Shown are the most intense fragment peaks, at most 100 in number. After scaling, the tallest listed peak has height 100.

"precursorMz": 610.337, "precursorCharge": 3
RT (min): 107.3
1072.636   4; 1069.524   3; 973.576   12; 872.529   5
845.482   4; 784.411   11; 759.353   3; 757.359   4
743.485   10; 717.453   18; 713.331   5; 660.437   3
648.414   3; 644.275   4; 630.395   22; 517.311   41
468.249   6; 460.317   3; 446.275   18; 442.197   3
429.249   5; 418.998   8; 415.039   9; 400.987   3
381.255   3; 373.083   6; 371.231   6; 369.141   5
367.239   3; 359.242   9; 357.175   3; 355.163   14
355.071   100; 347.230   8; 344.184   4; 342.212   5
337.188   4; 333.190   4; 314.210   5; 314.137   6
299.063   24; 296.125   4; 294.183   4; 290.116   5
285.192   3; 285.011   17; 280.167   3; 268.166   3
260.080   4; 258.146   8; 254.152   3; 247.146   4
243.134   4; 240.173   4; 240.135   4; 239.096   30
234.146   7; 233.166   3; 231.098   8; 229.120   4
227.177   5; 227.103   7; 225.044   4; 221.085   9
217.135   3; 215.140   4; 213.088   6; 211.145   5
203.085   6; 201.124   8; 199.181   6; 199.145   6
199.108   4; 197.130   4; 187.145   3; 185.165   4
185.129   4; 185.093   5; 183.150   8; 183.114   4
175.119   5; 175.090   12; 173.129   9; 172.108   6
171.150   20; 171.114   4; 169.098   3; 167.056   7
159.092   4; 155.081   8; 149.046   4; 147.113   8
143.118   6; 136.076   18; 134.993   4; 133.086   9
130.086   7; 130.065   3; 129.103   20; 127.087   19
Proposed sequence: AMSPEQIVTELLASGLR[+14.0157] - medium
Measured neutral mass: 1827.989 Da
Ion assignments:
- y(1)-NH3+, 172.108
- a(2)+, 175.090
- b(2)+, 203.085
- internal SGL-H2O, 240.135
- internal SGL, 258.146
- y(2)-NH3+, 285.192
- b(3)+, 290.116
- internal SPE-H2O, 296.125
- internal SPE, 314.137
- internal IVT, 314.210
- y(3)-NH3+, 342.212
- internal TEL, 344.184
- internal PEQ, 355.163
- y(3)+, 359.242
- y(4)-NH3+, 429.249
- internal SPEQ, 442.197
- y(4)+, 446.275
- internal PEQI, 468.249
- y(5)+, 517.311
- y(6)+, 630.395
- b(6)+, 644.275
- y(7)+, 743.485
- b(7)+, 757.359
- y(8)+, 872.529
- y(9)+, 973.576
- y(10)+, 1072.636

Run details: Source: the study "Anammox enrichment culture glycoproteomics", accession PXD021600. Species in the dataset: Candidatus Kuenenia stuttgartensis and Candidatus Brocadia sapporoensis. Peptides were generated by digestion with trypsin. Acquisition: HCD on Q Exactive.